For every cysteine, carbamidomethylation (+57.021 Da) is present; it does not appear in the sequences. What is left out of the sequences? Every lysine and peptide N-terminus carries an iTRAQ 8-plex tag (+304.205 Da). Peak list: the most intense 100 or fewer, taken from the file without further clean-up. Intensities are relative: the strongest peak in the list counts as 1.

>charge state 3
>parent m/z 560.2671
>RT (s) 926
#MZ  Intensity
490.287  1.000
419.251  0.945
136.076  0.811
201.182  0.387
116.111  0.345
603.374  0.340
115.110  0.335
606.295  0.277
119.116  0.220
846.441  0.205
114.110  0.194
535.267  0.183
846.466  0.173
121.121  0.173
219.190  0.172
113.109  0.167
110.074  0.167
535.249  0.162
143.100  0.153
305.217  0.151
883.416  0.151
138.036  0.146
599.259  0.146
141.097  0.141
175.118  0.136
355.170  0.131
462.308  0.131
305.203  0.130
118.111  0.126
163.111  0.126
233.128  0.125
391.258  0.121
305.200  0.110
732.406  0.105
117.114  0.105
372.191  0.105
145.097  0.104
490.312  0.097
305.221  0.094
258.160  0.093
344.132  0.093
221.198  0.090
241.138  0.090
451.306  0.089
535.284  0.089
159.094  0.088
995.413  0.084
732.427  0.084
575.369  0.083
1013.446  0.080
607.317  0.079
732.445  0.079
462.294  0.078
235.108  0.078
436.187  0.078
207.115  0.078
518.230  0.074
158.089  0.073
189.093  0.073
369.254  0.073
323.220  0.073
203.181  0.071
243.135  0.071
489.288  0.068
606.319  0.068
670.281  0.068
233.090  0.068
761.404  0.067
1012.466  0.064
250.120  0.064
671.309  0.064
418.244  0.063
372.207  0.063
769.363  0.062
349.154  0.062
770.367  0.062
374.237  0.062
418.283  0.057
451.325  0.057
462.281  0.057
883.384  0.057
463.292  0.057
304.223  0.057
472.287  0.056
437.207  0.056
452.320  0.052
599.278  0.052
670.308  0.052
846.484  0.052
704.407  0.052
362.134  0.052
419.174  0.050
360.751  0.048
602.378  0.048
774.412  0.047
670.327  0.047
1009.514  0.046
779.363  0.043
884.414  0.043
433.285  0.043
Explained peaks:
  113.109 tag reporter
  114.110 tag reporter
  115.110 tag reporter
  116.111 tag reporter
  117.114 tag reporter
  118.111 tag reporter
  119.116 tag reporter
  121.121 tag reporter
  136.076 immonium Y
  158.089 y1-NH3
  175.118 y1
  349.154 NYA internal
  372.191 y3-CH4SO
  391.258 a1
  419.174 y3-NH3
  419.251 b1
  436.187 y3
  462.294 a2
  472.287 b2-H2O
  490.287 b2
  575.369 a3
  599.259 y4
  603.374 b3
  606.295 y5-CH4SO
  670.308 y5
  732.427 b4
  769.363 y6-CH4SO
  770.367 y6-CH4SO M+1
  846.466 b5
  1009.514 b6
Top candidate: NALENYAYNM(ox)R (confident)
Modified residues: oxidation on M10; Calculated mass: 1677.8088 Da; Precursor mass error: -17.4 ppm; Intensity explained: 50%; Backbone bonds with an ion: 9 of 10; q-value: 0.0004; Residues whose order the peaks leave open: N9-M10

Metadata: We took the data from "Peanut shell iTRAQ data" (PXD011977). Biological source: Arachis hypogaea. Conditions of this sample: run type: fraction series; material: shell; extract: high-pH reversed-phase peptide fraction; itraq channels: mixed treatment conditions. For digestion, trypsin was used. The mass spectrometer used for acquisition was TripleTOF 5600.